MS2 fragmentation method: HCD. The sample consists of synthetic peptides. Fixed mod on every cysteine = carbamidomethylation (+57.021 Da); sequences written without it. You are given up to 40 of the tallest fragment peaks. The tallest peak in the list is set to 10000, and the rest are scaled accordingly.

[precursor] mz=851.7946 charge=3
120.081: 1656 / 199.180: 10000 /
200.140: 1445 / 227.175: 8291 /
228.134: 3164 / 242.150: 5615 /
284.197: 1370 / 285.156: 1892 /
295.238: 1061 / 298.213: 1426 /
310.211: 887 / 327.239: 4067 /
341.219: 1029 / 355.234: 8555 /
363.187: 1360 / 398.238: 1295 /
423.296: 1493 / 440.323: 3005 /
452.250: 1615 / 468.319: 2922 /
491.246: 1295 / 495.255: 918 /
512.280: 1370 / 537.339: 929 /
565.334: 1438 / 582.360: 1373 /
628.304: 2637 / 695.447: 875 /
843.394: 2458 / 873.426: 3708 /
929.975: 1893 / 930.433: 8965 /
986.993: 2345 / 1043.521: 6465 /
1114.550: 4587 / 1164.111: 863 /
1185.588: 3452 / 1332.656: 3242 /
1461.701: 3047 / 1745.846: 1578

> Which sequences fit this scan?
* ILAGILNIGNIEFAAISSQHQTDK [0.99]

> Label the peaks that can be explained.
- y3 +TDK, 363.187
- y4 +Q, 491.246
- y5 +H, 628.304
- y7 +SQ, 843.394
- y8 +S, 930.433
- y9 +I, 1043.521
- y10 +A, 1114.550
- y11 +A, 1185.588
- y12 +F, 1332.656
- y13 +E, 1461.701
- y16 +GNI, 1745.846
- y16++, 873.426
- y17++ +I, 929.975
- y18++ +N, 986.993
- y22++, 1164.111
- b2 +IL, 227.175
- b3 +A, 298.213
- b4 +G, 355.234
- b5 +I, 468.319
- b7 +LN, 695.447
- a2, 199.180
- a4, 327.239
- a5, 440.323
- internal-LN-CO, 200.140
- internal-LN, 228.134
- internal-LAG, 242.150
- internal-GIL, 284.197
- internal-NIG, 285.156
- internal-ILN, 341.219
- internal-GILN, 398.238
- immonium F, 120.081

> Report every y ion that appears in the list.
y3, y4, y5, y7, y8, y9, y10, y11, y12, y13, y16, y17, y18 and y22.